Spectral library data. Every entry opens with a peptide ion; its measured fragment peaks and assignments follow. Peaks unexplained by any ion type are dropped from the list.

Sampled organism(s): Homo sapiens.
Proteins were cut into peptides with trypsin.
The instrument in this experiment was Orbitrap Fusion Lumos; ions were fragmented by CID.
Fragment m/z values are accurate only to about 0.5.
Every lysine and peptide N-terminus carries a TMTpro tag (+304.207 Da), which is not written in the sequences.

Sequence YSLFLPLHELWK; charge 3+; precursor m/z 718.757
* (703.12, 100) "b9++"
* (637.53, 64) "y2"
* (451.41, 58) "y1"
* (759.53, 49) "b10++"
* (928.56, 40) "b5"
* (750.52, 37) "y3"
* (852.70, 27) "b11++"
* (879.54, 24) "y4"
* (614.16, 24) "y7++"
* (509.03, 20) "y5++"
* (1138.68, 18) "b7"
* (815.51, 17) "b4"
* (929.55, 14) "b5 isotope"
* (668.46, 12) "b3"
* (751.47, 9) "y3 isotope"
* (452.39, 9) "y1 isotope"
* (816.57, 9) "b4 isotope"
* (880.58, 8) "y4 isotope"
Chance of being right: 99%

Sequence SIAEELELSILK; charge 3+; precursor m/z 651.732
* (686.43, 100) "b10-H2O++"
* (564.46, 83) "y2"
* (451.37, 58) "y1"
* (630.08, 57) "b9-H2O++"
* (751.93, 47) "b11++"
* (595.54, 21) "b8++"
* (695.59, 21) "b10++"
* (538.75, 18) "b7++"
* (638.90, 15) "b9++"
* (565.48, 13) "y2 isotope"
* (586.71, 12) "b8-H2O++"
* (452.36, 7) "y1 isotope"
* (677.49, 6) "y3"
* (1258.70, 4) "b9-H2O"
* (474.47, 4) "b6++"
* (764.55, 3) "y4"
* (546.47, 3) "y2-H2O"
* (834.48, 2) "b5"
* (1076.56, 2) "b7"
* (678.54, 2) "y3 isotope"
* (947.60, 2) "b6"
Chance of being right: 99%

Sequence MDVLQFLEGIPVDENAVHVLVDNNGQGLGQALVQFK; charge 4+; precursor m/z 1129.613
* (1313.40, 100) "y22++"
* (1312.57, 87) "b21++"
* (726.49, 74) "y3"
* (1263.82, 53) "b8-NH3"
* (825.61, 48) "y4"
* (598.41, 43) "y2"
* (1264.78, 43) "b8-NH3 isotope"
* (1262.95, 42) "b20++"
* (1533.65, 42) "y26++"
* (1451.74, 40) "b10 isotope"
* (1450.79, 39) "b10"
* (451.41, 35) "y1"
* (1484.90, 29) "y25++"
* (938.68, 28) "y5"
* (1576.66, 24) "b26++"
* (727.52, 23) "y3 isotope"
* (826.59, 23) "y4 isotope"
* (1009.71, 21) "y6"
* (1370.02, 18) "b22++"
* (1171.33, 17) "y19++"
* (891.53, 17) "b5"
* (939.71, 17) "y5 isotope"
* (709.49, 17) "y3-NH3"
* (1661.83, 17) "b28++"
* (576.61, 15) "b7++"
* (1307.72, 14) "y9"
* (669.42, 14) "b9++"
* (599.40, 14) "y2 isotope"
* (1484.10, 14) "b24++"
* (519.82, 13) "b6++"
Chance of being right: 99%

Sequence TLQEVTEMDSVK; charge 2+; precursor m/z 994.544
* (1351.68, 100) "b9"
* (637.43, 90) "y3"
* (985.68, 79) "prec-H2O++"
* (976.59, 76) "b6"
* (451.35, 69) "y1"
* (1113.58, 59) "y7"
* (875.56, 56) "b5"
* (1352.65, 44) "b9 isotope"
* (776.52, 43) "b4"
* (1519.78, 37) "b11-H2O"
* (1537.81, 34) "b11"
* (1105.66, 30) "b7"
* (883.55, 28) "y5"
* (1236.61, 25) "b8"
* (977.66, 25) "b6 isotope"
* (1538.79, 21) "b11 isotope"
* (1212.68, 20) "y8"
* (876.64, 17) "b5 isotope"
* (406.26, 17) "b1"
* (752.41, 17) "y4"
* (1114.62, 16) "y7 isotope"
* (1237.73, 16) "b8 isotope"
* (647.44, 15) "b3"
* (550.35, 15) "y2"
* (1438.67, 15) "b10"
* (638.35, 15) "y3 isotope"
* (1087.55, 13) "b7-H2O"
* (1341.73, 13) "y9"
Chance of being right: 99%